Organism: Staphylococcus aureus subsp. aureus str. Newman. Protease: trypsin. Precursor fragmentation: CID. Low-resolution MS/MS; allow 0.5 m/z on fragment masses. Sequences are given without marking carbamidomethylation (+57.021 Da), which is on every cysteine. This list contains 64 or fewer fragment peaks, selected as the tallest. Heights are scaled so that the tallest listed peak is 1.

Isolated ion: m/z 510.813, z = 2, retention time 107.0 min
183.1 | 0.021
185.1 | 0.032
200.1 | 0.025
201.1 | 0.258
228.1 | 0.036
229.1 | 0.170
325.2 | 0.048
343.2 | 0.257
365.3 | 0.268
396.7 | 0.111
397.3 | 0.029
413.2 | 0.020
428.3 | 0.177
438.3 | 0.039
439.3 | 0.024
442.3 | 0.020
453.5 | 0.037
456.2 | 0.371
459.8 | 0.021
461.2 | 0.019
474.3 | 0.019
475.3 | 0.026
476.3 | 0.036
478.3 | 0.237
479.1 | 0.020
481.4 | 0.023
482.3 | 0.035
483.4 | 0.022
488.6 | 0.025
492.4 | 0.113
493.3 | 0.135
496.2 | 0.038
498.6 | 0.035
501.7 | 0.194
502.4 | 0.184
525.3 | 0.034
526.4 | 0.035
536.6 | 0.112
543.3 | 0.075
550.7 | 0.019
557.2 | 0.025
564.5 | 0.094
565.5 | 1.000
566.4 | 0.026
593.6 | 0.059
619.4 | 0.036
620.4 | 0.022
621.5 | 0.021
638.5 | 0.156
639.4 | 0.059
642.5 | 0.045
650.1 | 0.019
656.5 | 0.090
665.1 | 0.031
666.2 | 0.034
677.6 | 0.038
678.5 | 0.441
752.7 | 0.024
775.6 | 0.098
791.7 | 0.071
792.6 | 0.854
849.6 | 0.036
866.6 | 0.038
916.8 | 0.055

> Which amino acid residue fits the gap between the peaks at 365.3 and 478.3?
Gap 113.0: leucine or isoleucine (L/I), residue mass 113.1.

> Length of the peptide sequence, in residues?
Its length is 9 residues.

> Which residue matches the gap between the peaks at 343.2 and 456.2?
They sit 113.0 apart, and that matches leucine or isoleucine (L/I) (residue mass 113.1).

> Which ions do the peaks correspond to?
365.3 y3, 478.3 y4, 565.5 y5, 678.5 y6, 792.6 y7, 396.7 y7 2+, 229.1 b2, 343.2 b3, 456.2 b4, 543.3 b5, 656.5 b6, 866.6 b8, 775.6 y7-NH3, 325.2 b3-H2O, 438.3 b4-H2O, 525.3 b5-H2O, 526.4 b5-NH3, 638.5 b6-H2O, 849.6 b8-NH3, 201.1 a2, 428.3 a4, 501.7 precursor-H2O 2+, 479.1 y4 iso1, 566.4 y5 iso1

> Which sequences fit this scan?
DLNISLPLK(+8) [0.99]

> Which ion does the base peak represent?
It is y5 at m/z 565.5: the last 5 residues (SLPLK), charge 1+.

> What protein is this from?
ABC transporter, substrate-binding protein (NWMN_0173, A0A0H3KDN6), residues 28 to 36.

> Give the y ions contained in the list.
y3, y4, y5, y6 and y7.